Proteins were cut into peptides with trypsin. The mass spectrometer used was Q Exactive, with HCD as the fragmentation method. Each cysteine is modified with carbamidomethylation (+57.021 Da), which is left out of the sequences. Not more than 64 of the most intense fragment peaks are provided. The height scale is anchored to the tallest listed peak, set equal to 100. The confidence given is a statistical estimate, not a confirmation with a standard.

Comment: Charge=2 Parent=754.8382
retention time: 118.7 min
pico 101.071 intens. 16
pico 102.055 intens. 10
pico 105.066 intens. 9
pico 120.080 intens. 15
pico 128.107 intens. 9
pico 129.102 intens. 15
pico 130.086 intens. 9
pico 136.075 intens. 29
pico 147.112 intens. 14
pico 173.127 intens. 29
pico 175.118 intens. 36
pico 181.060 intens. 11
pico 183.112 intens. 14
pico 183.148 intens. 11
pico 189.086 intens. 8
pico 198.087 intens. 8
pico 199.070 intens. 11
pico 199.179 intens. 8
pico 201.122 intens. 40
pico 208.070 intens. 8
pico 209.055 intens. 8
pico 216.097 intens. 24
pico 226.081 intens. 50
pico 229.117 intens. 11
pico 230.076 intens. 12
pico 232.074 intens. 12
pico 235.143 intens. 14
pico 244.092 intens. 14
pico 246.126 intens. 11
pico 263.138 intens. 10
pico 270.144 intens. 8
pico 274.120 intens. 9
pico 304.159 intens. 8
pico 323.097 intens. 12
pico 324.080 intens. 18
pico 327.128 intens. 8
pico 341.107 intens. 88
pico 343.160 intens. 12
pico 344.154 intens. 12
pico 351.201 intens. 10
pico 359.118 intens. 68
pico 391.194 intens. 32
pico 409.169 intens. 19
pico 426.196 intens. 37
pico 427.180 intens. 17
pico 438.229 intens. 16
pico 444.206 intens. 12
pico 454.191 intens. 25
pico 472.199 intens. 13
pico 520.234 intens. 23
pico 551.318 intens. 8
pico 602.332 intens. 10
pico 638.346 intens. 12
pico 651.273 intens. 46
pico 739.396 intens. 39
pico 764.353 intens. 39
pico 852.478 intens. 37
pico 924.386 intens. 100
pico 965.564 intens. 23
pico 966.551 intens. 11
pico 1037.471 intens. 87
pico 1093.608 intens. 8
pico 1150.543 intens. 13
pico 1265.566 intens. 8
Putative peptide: ENDILCLMESER
Match probability: 99%
PTMs: only the fixed ones
Chemical formula: C60H101N17O24S2
Calculated mass: 1507.6647 Da
Mass error: -1.9 ppm
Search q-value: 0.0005
Protein: Ribosomal 40S subunit protein S28B (DASC09_003420, A0AAV5QEH0)
Protein positions: 51-62
Matched peaks: a1 102.055 | y1 175.118 | int. DI-CO 201.122 | a2 216.097 | b2-H2O 226.081 | int. DI 229.117 | int. ND 230.076 | b2 244.092 | int. LC-CO 246.126 | int. LC 274.120 | y2 304.159 | b3-H2O 341.107 | int. NDI 343.160 | b3 359.118 | y3 391.194 | a4 444.206 | b4-H2O 454.191 | b4 472.199 | y4 520.234 | y5 651.273 | y6 764.353 | y7 924.386 | y8 1037.471 | y9 1150.543 | y10 1265.566